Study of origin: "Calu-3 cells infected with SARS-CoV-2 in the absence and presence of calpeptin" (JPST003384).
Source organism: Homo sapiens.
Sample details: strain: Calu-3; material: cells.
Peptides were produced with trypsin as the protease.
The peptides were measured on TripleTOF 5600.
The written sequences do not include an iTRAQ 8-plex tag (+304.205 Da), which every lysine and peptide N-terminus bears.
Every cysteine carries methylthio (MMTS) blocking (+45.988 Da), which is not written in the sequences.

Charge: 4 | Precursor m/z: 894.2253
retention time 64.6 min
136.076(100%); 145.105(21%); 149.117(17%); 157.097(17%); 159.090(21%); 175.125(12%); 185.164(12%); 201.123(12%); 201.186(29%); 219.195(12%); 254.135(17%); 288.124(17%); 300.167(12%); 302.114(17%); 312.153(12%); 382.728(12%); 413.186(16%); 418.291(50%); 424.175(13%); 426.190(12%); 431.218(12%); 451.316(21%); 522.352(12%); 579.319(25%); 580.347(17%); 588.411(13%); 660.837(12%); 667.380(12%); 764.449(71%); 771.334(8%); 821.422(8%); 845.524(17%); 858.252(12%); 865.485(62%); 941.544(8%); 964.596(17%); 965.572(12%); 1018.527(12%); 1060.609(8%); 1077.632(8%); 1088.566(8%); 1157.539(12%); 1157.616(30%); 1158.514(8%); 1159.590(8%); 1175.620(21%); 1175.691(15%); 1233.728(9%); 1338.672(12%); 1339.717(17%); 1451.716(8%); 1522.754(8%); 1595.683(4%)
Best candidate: ILGQEGDASYLASEISTWDGVIVTPSEK
Confidence: 90%
PTMs: only the fixed ones; Calculated mass: 3572.8711 Da; Matched intensity: 54%; Bond coverage: 11 of 27; Neutral mass: 3572.872 Da
What each peak is: y1 (451.316); y3 (667.380); y4 (764.449); y4++ (382.728); y5 (865.485); y7 (1077.632); y9 (1233.728); b1 (418.291); b3 (588.411); b8 (1088.566); b9 (1175.620); b10 (1338.672); y7-NH3 (1060.609); y8-NH3++ (580.347); b9-H2O (1157.616); int. GV (157.097); int. IS (201.123); int. WD (302.114); Y immonium (136.076); W immonium (159.090)